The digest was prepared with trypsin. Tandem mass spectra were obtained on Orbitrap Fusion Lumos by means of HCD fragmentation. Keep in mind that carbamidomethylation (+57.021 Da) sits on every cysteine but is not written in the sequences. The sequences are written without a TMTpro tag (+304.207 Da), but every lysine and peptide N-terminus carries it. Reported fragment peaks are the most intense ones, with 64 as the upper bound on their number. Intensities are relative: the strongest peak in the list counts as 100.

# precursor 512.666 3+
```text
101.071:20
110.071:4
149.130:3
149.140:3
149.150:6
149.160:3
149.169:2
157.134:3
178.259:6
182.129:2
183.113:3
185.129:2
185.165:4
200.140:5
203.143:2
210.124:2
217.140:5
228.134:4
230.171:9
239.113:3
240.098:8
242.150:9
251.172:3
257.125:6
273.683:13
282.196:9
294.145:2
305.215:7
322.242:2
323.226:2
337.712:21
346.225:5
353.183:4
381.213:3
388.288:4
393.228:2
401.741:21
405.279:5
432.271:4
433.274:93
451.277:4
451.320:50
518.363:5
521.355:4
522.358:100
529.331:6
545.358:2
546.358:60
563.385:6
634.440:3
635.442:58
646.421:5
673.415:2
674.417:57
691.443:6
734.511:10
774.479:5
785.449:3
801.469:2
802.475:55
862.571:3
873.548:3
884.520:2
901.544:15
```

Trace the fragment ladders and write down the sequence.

The 3+ precursor at m/z 512.666 corresponds to a neutral mass of 1534.976 Da.

With water plus a proton (19.018) as the starting point, the y ladder from the C-terminus reads:
y1 451.320: +432.302 = K(+304.21)
y2 522.358: +71.038 = A
y3 635.442: +113.084 = L/I
y4 734.511: +99.069 = V
y5 862.571: +128.060 = Q
What remains between the final y ion and the whole peptide (MH+)? 673.41 = unidentified residues

Take a proton (1.007) as the start and read the b series from the N-terminus:
b1 433.274: +432.267 = Q with the terminal +304.21
b2 546.358: +113.084 = L/I
b3 674.417: +128.059 = Q
b4 802.475: +128.058 = Q
b5 901.544: +99.069 = V
(MH+ - H2O) less the final b ion: 616.43 = unidentified residues

The peptide comes out as QLQQVIAK, calculated mass 1534.969 Da. Telling L from I takes more than these masses.

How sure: high, 99%
Identified fragments:
451.320  y1
522.358  y2
635.442  y3
734.511  y4
862.571  y5
433.274  b1
546.358  b2
674.417  b3
802.475  b4
901.544  b5
529.331  b2-NH3
785.449  b4-NH3
884.520  b5-NH3
405.279  a1
518.363  a2
646.421  a3
774.479  a4
873.548  a5
157.134  IA-CO internal
185.129  IA internal
200.140  QV-CO internal
228.134  QV internal
242.150  LQ internal
257.125  QQ internal
101.071  immonium Q
305.215  whole tag